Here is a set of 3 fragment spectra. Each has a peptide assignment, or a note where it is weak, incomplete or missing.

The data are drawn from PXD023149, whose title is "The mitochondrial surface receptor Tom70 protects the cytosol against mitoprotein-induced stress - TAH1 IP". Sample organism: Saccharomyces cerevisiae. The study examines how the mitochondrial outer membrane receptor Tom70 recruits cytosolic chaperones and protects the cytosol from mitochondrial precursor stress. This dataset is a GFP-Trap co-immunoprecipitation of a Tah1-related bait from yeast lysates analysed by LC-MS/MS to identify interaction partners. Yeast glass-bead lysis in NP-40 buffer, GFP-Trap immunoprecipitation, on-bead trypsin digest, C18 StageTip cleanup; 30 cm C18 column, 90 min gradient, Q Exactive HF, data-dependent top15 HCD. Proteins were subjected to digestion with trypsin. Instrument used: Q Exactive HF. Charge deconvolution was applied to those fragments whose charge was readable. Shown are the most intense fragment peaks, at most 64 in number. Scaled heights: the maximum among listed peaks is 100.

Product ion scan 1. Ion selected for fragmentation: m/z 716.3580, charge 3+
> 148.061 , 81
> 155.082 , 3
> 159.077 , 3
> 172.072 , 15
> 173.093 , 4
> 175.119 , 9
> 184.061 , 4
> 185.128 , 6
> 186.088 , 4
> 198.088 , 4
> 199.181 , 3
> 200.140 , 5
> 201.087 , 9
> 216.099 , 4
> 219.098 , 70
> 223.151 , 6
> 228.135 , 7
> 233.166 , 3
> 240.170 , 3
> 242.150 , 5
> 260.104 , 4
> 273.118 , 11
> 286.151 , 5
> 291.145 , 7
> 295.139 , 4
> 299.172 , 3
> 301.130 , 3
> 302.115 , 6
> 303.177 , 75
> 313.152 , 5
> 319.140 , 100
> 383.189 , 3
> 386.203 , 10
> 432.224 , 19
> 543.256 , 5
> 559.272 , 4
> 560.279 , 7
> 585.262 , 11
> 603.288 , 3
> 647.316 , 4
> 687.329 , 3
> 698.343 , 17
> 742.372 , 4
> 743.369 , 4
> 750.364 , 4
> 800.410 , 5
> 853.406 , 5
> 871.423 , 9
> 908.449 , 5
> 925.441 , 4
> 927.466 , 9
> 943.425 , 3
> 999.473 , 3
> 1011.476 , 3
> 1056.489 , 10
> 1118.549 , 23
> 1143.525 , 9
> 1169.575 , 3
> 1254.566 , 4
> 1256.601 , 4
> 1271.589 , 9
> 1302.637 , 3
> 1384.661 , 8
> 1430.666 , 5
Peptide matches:
* NGFIQSLKDDPSQSANLLAE, near certain
PTMs: none | Mass error: -1.0 ppm | Intensity explained: 65% | Bond coverage: 10 of 19 | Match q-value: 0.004 | Peptide ends: one end was not made by the enzyme | Order taken from the database: N1-G2, L7-D10, P11-S12, Q13-L17
Annotation: 319.140: b3, 148.061: y1, 219.098: y2, 1118.549: b10, 432.224: b4, 172.072: b2, 273.118: int(SAN), 585.262: int(PSQSAN), 386.203: int(SANL), 201.087: y2-H2O, 228.135: int(NL), 291.145: a3, 560.279: b5, 185.128: int(LA), 302.115: b3-NH3, 908.449: b17++, 200.140: int(NL-CO), 242.150: int(IQ), 543.256: b5-NH3, 313.152: int(PSQ), 198.088: int(QS-H2O), 743.369: b7-NH3, 216.099: int(QS), 186.088: int(AN), 647.316: b6, 750.364: b14-H2O++, 742.372: y14-NH3++, 295.139: int(PSQ-H2O), 159.077: int(SA), 1302.637: b12, 299.172: int(ANL), 301.130: b3-H2O

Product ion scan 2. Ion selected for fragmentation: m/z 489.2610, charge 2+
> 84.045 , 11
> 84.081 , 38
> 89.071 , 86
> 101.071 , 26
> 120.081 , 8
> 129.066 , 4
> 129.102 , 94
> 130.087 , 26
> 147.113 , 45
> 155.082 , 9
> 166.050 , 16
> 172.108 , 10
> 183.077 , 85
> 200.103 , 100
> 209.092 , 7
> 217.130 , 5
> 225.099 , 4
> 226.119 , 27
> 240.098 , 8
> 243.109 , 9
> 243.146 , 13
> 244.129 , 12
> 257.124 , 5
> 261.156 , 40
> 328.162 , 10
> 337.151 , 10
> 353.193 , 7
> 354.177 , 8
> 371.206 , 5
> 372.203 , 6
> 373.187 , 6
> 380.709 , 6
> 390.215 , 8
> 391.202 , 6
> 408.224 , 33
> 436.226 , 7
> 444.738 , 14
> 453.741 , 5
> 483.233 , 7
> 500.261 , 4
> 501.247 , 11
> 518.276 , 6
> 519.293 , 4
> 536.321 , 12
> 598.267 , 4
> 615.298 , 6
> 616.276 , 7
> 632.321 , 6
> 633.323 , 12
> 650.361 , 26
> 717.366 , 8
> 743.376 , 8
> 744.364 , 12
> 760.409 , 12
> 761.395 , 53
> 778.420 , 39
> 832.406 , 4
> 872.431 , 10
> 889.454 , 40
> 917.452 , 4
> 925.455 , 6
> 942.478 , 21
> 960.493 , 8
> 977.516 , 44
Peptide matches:
* AQQNKFNK, near certain
PTMs: none | Mass error: -1.6 ppm | Intensity explained: 69% | Bond coverage: 7 of 7 | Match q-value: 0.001 | Peptide ends: one end was not made by the enzyme | Order taken from the database: none
Annotation: 200.103: b2, 129.102: y1-H2O, 183.077: b2-NH3, 761.395: y6-NH3, 147.113: y1, 977.516: precursor, 889.454: y7-NH3, 261.156: y2, 778.420: y6, 84.081: Imm-K-NH3, 408.224: y3, 130.087: y1-NH3, 101.071: Imm-Q, 650.361: y5, 243.146: y2-H2O, 536.321: y4, 244.129: y2-NH3, 84.045: Imm-Q-NH3, 172.108: a2, 328.162: b3, 243.109: int(QN), 390.215: y3-H2O, 717.366: b6, 120.081: Imm-F, 518.276: int(QNKF), 391.202: y3-NH3, 257.124: int(QQ), 371.206: int(QNK), 453.741: y7++, 519.293: y4-NH3

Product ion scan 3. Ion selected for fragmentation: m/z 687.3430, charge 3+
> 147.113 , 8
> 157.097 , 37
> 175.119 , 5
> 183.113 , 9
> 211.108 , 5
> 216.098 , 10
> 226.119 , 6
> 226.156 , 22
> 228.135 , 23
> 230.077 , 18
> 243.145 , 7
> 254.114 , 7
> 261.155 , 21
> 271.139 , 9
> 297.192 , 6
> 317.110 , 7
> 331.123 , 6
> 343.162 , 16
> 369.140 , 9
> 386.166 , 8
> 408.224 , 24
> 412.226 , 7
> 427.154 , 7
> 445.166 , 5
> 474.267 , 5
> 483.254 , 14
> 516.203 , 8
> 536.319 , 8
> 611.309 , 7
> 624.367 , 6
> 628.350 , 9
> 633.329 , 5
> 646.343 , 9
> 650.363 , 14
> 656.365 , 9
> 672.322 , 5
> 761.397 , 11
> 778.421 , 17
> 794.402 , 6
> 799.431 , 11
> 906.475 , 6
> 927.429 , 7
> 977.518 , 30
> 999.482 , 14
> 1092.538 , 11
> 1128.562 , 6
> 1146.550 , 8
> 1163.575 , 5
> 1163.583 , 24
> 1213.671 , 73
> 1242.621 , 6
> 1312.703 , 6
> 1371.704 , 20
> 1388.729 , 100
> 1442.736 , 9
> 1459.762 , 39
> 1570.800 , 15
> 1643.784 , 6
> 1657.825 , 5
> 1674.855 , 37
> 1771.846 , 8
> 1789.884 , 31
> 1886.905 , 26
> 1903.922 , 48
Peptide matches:
* (+43.01)-LNDSQAPKADAQQNKFNK, likely
Annotation: 1388.729: y12, 1903.922: y17, 1459.762: y13, 157.097: b1, 1674.855: y15, 1789.884: y16, 977.518: y8, 1886.905: y17-NH3, 1163.583: y10, 408.224: y3, 226.156: int(PK), 261.155: y2, 1371.704: y12-NH3, 230.077: int(ND), 778.421: y6, 1570.800: y14-NH3, 483.254: int(PKADA), 650.363: y5, 761.397: y6-NH3, 1092.538: y9, 216.098: int(SQ), 1442.736: y13-NH3, 369.140: b3-NH3, 271.139: b2, 646.343: y11++, 1146.550: y10-NH3, 147.113: y1, 536.319: y4, 386.166: b3, 317.110: int(NDS), 254.114: b2-NH3, 243.145: a2, 906.475: y7, 297.192: int(APK), 331.123: int(DSQ), 445.166: int(NDSQ), 633.329: y5-NH3, 1657.825: y15-NH3